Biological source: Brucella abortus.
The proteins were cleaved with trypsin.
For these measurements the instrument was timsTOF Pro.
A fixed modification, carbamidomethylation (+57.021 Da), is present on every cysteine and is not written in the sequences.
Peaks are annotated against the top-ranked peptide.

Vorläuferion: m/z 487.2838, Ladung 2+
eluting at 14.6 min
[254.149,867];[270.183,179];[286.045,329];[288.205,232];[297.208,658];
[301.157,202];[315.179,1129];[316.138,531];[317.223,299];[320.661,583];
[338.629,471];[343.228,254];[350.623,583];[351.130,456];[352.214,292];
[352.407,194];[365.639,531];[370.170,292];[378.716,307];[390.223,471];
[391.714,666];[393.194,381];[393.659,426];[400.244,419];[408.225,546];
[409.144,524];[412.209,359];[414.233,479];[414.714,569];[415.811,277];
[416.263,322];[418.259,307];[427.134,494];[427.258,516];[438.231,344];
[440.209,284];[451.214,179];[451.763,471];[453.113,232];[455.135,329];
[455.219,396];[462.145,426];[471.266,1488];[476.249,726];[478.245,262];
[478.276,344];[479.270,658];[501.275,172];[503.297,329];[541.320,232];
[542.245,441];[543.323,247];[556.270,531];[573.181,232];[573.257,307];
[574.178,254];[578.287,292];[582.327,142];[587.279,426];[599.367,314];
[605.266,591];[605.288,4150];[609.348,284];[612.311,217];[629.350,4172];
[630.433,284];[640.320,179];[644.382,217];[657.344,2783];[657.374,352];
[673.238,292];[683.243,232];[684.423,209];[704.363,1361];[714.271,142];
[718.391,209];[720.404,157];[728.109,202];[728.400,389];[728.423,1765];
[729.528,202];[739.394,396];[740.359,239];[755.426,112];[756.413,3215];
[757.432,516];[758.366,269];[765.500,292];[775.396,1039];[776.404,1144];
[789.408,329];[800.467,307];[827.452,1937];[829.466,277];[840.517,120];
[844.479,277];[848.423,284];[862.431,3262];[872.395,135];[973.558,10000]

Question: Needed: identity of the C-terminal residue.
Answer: The residue is lysine (K).

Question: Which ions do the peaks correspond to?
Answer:
y_3: 317.223
y_4: 503.297
y_6: 718.391
b_4: 471.266
b_5: 657.344
b_6: 756.413
b_6 2+: 378.716
b_7: 827.452
b_7 2+: 414.233
b_5-NH3: 640.320
b_5-NH3 2+: 320.661
b_6-NH3: 739.394
a_5: 629.350
a_6: 728.423
precursor-H2O 2+: 478.276
precursor: 973.558

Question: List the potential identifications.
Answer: VRTNWVAK, probability 0.95
Likely also present: LSAVEAETR, 2+, precursor 488.26. Ions: y_4 476.249, y_5 605.288, y_7 775.396, y_8 862.431